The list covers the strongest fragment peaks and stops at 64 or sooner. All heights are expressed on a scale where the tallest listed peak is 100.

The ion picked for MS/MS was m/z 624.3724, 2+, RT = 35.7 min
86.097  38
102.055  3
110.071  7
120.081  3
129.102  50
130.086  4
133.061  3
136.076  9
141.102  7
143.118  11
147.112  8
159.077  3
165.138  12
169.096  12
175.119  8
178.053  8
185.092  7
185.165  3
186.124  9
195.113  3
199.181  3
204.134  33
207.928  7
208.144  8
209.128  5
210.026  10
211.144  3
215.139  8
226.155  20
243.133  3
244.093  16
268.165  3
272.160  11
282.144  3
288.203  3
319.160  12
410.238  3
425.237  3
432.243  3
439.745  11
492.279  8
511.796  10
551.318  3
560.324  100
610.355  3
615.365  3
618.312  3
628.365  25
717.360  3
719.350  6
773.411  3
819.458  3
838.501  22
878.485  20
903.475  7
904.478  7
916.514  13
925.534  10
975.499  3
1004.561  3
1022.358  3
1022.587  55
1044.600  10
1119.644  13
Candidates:
  KPPSPLPVLDGK, 0.99
Chemical formula: C58H98N14O16
Monoisotopic mass: 1246.7285 Da
Backbone bonds with an ion: 9 of 11
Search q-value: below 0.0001
Protein match: Peptidase (RAM_47415, A0A9R0P7U6)
Protein's organism: Amycolatopsis mediterranei
Identified fragments: 86.097 -> L/I immonium; 129.102 -> y1-H2O; 130.086 -> y1-NH3; 147.112 -> y1; 185.092 -> int PS; 186.124 -> y2-H2O; 195.113 -> int PP; 204.134 -> y2; 208.144 -> b2-H2O; 209.128 -> b2-NH3; 211.144 -> int PL; 226.155 -> b2; 282.144 -> int PPS; 319.160 -> y3; 410.238 -> b4; 425.237 -> int PVLD; 432.243 -> y4; 492.279 -> int PPSPL; 511.796 -> y10++; 551.318 -> b11++; 560.324 -> y11++; 610.355 -> y6-H2O; 615.365 -> precursor-H2O++; 628.365 -> y6; 838.501 -> y8; 925.534 -> y9; 1022.587 -> y10; 1044.600 -> b10; 1119.644 -> y11

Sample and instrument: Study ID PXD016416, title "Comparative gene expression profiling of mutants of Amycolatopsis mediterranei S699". Sample species: Amycolatopsis mediterranei S699. Sample conditions: material: cells. Digested with trypsin. Data were collected on Q Exactive.